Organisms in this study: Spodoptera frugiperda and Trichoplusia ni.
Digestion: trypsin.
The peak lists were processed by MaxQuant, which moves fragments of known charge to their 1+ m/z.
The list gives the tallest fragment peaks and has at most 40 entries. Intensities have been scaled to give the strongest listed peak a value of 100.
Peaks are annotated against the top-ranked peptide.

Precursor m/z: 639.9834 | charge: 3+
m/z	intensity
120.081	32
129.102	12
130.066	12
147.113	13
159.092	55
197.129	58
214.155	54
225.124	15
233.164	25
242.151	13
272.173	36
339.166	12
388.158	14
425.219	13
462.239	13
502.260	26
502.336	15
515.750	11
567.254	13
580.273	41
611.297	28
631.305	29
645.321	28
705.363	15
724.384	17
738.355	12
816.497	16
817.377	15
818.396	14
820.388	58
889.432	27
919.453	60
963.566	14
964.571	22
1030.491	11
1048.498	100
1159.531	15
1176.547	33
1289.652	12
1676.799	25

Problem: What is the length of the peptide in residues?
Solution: 15 residues.

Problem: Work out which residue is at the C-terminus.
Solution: Residue: lysine (K).

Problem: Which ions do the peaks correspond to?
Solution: 129.102 is y(1)-H2O; 130.066 is y(2)-NH3 2+; 147.113 is y(1); 159.092 is imm. W; 214.155 is a(2); 225.124 is b(2)-NH3; 242.151 is b(2); 339.166 is b(3)-NH3; 425.219 is b(4)-H2O; 462.239 is y(3); 515.750 is y(8)-H2O 2+; 580.273 is y(9)-NH3 2+; 611.297 is b(5)-H2O; 645.321 is y(10) 2+; 705.363 is y(5); 724.384 is b(6)-H2O; 738.355 is y(11) 2+; 820.388 is y(6); 919.453 is y(7); 1030.491 is y(8)-H2O; 1048.498 is y(8); 1159.531 is y(9)-NH3; 1176.547 is y(9); 1289.652 is y(10); 1676.799 is y(13)

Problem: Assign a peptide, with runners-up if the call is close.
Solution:
#1 QINSWLQEVDDKWEK (firm)

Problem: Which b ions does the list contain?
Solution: b2.